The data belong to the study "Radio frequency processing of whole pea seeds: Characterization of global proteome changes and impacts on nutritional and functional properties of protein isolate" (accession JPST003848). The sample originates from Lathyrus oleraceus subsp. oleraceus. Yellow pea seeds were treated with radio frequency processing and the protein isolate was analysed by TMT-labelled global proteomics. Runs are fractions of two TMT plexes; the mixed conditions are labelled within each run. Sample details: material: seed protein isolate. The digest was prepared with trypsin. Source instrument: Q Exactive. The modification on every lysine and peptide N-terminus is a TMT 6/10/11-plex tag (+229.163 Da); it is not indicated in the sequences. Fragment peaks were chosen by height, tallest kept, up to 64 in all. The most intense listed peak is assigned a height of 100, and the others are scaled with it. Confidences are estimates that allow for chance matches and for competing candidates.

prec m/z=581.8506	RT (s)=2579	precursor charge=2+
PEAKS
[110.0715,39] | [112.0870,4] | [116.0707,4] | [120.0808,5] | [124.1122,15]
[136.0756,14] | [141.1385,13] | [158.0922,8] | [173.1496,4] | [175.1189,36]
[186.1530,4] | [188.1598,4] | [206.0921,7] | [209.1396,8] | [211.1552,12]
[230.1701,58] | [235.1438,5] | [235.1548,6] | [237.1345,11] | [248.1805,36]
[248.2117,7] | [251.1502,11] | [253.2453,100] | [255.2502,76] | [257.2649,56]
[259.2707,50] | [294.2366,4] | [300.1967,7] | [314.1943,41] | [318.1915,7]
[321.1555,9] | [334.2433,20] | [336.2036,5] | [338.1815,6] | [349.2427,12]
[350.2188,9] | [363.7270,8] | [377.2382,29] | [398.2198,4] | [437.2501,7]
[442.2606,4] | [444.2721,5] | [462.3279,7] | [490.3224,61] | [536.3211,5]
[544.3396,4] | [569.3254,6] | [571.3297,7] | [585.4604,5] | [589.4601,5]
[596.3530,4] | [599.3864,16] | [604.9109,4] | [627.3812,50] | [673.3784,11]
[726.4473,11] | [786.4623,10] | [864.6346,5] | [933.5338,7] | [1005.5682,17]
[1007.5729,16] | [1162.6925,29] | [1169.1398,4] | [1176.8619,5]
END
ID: FLHVVYR (confidence 0.99)
Formula: C54[13C]4H88N13[15N]O11
Calculated mass: 1161.6862 Da
Precursor mass error: +0.4 ppm
Share of listed intensity explained: 42%
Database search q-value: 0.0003
Order not fixed by the main ion series: none
Fragment annotation: y1 at 175.1189 | y2 at 338.1815 | y3 at 437.2501 | y4 at 536.3211 | y5 at 673.3784 | y6 at 786.4623 | b1 at 377.2382 | b2 at 490.3224 | b3 at 627.3812 | b4 at 726.4473 | b4(2+) at 363.7270 | y1-17 at 158.0922 | y2-17 at 321.1555 | a1 at 349.2427 | a2 at 462.3279 | a3 at 599.3864 | precursor at 1162.6925 | HVV internal at 336.2036 | LHV internal at 350.2188 | Imm-H at 110.0715 | Imm-R-17 at 112.0870 | Imm-F at 120.0808 | Imm-Y at 136.0756 | intact tag at 230.1701